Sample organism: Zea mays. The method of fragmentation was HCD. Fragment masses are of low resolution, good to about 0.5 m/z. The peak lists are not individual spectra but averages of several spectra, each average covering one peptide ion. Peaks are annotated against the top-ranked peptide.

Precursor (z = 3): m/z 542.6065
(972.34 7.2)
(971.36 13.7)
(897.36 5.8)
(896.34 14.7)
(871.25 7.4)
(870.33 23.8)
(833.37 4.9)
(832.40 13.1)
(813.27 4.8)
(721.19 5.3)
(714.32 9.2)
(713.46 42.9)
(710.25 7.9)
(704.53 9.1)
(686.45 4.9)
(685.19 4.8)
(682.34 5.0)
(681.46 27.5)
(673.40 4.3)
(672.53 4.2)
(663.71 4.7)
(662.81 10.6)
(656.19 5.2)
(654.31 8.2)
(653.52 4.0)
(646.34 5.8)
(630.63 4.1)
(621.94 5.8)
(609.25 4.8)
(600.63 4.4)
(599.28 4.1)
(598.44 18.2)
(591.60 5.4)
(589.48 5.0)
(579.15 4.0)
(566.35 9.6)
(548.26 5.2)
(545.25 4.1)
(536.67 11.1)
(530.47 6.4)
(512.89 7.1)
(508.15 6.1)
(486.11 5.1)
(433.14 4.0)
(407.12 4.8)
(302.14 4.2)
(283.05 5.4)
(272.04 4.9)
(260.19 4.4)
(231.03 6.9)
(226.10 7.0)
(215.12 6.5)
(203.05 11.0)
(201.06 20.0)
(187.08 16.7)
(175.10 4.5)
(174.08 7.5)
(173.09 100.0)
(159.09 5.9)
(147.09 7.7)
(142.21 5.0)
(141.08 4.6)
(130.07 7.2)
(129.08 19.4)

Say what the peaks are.
147.09 is y1 +K; 260.19 is y2 +I; 407.12 is y3 +M[+15.9949]; 508.15 is y4 +T; 609.25 is y5 +T; 710.25 is y6 +T; 896.34 is y8 +GE; 512.89 is y9++ +K; 598.44 is y11++ +GN; 662.81 is y12++ +E; 713.46 is y13++ +T; 201.06 is b2 +SL; 302.14 is b3 +T; 129.08 is y1-H2O; 704.53 is y13-H2O++; 173.09 is a2; 654.31 is y12-NH3++ or y12-H2O++; 536.67 is precursor-H2O+++; 897.36 is y8 isotope

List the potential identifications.
SLTEGNKGETTTM[+15.9949]IK
Certainty: confident, 99%
Competing matches: none close